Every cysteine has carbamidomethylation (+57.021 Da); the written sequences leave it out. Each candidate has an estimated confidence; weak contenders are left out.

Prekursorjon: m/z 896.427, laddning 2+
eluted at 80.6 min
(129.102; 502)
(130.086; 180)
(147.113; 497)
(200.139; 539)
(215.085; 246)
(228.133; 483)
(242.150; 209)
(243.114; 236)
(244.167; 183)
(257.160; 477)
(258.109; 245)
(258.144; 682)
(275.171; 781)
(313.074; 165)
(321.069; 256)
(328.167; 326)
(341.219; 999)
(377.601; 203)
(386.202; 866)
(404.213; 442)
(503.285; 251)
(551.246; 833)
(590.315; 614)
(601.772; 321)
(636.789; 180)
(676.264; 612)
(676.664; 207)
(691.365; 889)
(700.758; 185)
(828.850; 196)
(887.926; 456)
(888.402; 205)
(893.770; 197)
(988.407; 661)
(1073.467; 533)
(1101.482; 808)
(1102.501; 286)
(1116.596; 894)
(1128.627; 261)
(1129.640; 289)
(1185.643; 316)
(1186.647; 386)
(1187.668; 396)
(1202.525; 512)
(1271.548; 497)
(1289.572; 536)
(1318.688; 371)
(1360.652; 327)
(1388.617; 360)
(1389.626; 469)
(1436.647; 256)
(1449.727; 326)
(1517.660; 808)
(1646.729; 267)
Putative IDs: not identified
Precursor neutral mass: 1790.839 Da

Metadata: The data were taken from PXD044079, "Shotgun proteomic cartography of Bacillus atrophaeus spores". The sample under study is from Bacillus atrophaeus ATCC 9372. The sample: strain: ATCC 9372; material: spores; extract: SDS-PAGE single band, trypsin digest. The proteins were cleaved with trypsin. MS instrument: Q Exactive HF.